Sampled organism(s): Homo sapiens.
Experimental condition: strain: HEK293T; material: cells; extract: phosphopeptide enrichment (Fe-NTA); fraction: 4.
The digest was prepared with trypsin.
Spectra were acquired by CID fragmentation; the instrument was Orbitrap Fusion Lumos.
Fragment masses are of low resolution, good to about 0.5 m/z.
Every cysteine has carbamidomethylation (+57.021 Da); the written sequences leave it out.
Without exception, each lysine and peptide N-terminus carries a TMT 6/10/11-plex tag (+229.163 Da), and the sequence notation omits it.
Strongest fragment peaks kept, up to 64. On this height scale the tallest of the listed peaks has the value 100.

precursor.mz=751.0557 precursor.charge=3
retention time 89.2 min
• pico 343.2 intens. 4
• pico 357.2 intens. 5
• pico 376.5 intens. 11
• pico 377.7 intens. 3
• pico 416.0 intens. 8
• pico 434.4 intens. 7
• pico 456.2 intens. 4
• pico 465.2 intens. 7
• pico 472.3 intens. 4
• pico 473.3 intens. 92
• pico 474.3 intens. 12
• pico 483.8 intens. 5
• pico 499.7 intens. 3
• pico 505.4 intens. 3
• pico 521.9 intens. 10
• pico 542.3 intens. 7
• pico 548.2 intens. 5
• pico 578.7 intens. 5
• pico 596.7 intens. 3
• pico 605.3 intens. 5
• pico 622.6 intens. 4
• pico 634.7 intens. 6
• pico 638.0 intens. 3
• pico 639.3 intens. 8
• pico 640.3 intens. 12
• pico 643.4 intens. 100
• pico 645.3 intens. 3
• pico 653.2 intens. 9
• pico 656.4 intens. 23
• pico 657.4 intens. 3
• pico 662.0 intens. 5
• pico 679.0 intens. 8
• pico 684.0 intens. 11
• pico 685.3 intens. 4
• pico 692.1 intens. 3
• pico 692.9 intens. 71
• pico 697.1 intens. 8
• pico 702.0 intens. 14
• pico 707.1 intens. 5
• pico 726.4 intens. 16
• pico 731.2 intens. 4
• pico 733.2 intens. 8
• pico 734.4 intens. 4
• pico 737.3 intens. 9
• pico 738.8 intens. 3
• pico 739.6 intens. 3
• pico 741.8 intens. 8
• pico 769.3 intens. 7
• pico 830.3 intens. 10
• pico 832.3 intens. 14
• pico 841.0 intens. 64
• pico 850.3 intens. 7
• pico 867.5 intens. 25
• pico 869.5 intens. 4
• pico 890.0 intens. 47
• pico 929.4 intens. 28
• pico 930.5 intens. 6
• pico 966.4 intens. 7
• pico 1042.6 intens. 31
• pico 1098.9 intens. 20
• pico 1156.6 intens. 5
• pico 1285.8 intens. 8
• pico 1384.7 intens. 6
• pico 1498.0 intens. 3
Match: EDENLVINEVINS(+79.97)PK [99%]
Mods: phosphorylation on S13 | Precursor mass error: -4.3 ppm | Explained intensity: 67% | Bonds covered: 10 of 14 | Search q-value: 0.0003
Assigned peaks:
- y1, 376.5
- y4²⁺, 377.7
- y5²⁺, 434.4
- y2, 473.3
- y6²⁺, 483.8
- b7²⁺, 521.9
- y3-H3PO4, 542.3
- y8²⁺, 605.3
- y3, 640.3
- b9²⁺, 643.4
- y9-H2O²⁺ or y9-NH3²⁺, 653.2
- y4-H3PO4, 656.4
- y4-H3PO4 isotope, 657.4
- y9²⁺, 662.0
- b10-H2O²⁺, 684.0
- b10²⁺, 692.9
- y4-NH3, 737.3
- b5, 830.3
- b13-H3PO4²⁺, 841.0
- y5, 867.5
- b6 or b14-H2O²⁺, 929.4
- y6, 966.4
- b7, 1042.6
- b8, 1156.6
- b9, 1285.8
- b10, 1384.7
- b11, 1498.0